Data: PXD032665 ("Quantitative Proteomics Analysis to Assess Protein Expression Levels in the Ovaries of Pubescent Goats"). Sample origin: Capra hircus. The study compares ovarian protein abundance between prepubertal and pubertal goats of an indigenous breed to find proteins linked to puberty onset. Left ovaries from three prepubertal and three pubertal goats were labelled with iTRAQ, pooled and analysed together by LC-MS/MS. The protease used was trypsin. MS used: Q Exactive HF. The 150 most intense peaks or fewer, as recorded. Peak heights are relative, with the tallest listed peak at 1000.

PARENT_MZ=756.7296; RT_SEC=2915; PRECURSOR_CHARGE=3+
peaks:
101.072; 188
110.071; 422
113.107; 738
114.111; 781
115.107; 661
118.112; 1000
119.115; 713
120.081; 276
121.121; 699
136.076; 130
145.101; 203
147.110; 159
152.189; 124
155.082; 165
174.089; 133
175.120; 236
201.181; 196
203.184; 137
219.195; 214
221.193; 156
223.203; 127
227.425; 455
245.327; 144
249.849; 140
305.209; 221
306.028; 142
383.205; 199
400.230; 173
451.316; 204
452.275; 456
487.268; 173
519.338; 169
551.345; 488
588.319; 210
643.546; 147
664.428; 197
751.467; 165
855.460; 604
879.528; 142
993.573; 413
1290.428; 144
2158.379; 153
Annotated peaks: reporter = 118.112, reporter = 114.111, reporter = 113.107, reporter = 119.115, reporter = 121.121, reporter = 115.107, y9 = 855.460, b2 = 551.345, b1 = 452.275, b7 = 993.573, y1 = 175.120, y6 = 588.319, y4-NH3 = 383.205, b3 = 664.428, y4 = 400.230, y5 = 487.268, int PG = 155.082, b4 = 751.467, b6 = 879.528
Candidate: [iTRAQ8plex]-FVLSGANIM[Oxidation]C[Carbamidomethyl]PGLTSPGAR (prob. 99%)
Modified residues: an iTRAQ 8-plex tag on the N-terminus, oxidation on M9 and carbamidomethylation on C10 | Formula: C91[13C]7H162N27[15N]O29S2 | Share of listed intensity explained: 65% | Cleavages seen: 11 of 18 | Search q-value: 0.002 | Observed mass: 2267.167 Da